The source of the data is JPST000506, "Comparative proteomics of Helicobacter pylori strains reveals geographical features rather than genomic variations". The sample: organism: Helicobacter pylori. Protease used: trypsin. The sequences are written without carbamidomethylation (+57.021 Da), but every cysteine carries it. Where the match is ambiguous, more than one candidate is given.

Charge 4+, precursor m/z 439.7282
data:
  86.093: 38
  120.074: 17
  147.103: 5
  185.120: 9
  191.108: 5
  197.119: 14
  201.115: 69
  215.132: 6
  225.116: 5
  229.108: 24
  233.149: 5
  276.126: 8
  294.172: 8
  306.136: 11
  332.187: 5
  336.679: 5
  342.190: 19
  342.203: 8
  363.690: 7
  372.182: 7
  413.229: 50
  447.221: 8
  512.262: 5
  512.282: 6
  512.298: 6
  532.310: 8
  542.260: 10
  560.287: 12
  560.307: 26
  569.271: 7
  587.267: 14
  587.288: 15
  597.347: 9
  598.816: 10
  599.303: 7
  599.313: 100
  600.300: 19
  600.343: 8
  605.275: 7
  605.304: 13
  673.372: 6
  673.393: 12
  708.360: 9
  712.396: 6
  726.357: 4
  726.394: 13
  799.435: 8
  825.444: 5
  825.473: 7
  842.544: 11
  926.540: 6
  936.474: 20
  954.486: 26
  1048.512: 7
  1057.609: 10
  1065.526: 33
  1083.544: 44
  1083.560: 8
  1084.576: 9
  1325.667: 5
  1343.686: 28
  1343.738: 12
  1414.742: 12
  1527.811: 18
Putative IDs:
1. DILAFLEEVENHAKK, confident
Theoretical neutral mass: 1754.9203 Da; Precursor mass error: -20.8 ppm; Backbone bonds with an ion: 9 of 14; Protein's organism: Helicobacter pylori; Neutral mass: 1754.884 Da; Residues whose order the peaks leave open: D1-I2, N11-K15
Matched peaks:
- y5+, 597.347
- y6+, 726.394
- y7+, 825.444
- y7++, 413.229
- y8+, 954.486
- y9+, 1083.544
- y10++, 598.816
- y11+, 1343.686
- y12+, 1414.742
- y13+, 1527.811
- b3+, 342.203
- b5+, 560.307
- b6+, 673.393
- y8-H2O+, 936.474
- y9-H2O+, 1065.526
- y11-H2O+, 1325.667
- a5+, 532.310